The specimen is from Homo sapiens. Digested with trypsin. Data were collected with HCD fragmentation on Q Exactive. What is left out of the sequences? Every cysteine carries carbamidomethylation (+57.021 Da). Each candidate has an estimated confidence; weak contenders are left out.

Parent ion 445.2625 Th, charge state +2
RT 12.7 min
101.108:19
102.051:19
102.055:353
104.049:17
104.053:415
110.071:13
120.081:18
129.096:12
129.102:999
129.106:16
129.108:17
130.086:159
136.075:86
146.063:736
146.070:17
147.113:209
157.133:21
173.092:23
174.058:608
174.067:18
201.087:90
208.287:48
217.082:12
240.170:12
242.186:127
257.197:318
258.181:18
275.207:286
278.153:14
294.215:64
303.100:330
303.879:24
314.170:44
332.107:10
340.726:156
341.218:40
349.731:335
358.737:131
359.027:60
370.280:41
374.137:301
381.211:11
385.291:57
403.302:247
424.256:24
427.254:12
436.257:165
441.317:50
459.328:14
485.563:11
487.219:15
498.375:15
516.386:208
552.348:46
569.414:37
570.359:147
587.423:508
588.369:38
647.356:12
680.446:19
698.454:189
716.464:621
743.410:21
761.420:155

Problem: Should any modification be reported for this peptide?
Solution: Yes - acetylation on the N-terminus.

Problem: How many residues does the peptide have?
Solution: 7 residues long.

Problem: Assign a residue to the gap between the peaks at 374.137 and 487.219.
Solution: It works out to 113.082, which fits leucine or isoleucine (L/I) (residue mass 113.084).

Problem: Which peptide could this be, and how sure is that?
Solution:
  [Acetyl]-MEAIKKK, confident, 99%

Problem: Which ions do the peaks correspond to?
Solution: 129.102: y1-H2O, 146.063: a1, 716.464: y6, 174.058: b1, 587.423: y5, 104.053: immonium M, 102.055: immonium E, 349.731: y6-H2O^2, 303.100: b2, 257.197: y2-H2O, 374.137: b3, 275.207: y2, 403.302: y3, 147.113: y1, 516.386: y4, 698.454: y6-H2O, 436.257: precursor-H2O^2, 130.086: y1-NH3, 358.737: y6^2, 242.186: IK internal, 201.087: EA internal, 294.215: y5^2, 385.291: y3-H2O, 441.317: AIKK internal, 314.170: EAI internal, 370.280: IKK internal, 173.092: EA-CO internal, 743.410: b6, 101.108: immonium K, 258.181: y2-NH3, 498.375: y4-H2O, 487.219: b4

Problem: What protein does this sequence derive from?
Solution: Tropomyosin alpha-3 chain (TPM3, P06753), residues 2 to 8; it is shared, with other genes numbering 1.

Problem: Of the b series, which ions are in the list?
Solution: b1, b2, b3, b4 and b6.

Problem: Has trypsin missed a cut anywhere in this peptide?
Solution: 2, located after K5 and K6.

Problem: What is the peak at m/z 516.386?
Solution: The annotation at m/z 516.386 is y4, which stands for the last 4 residues (IKKK), charge 1+.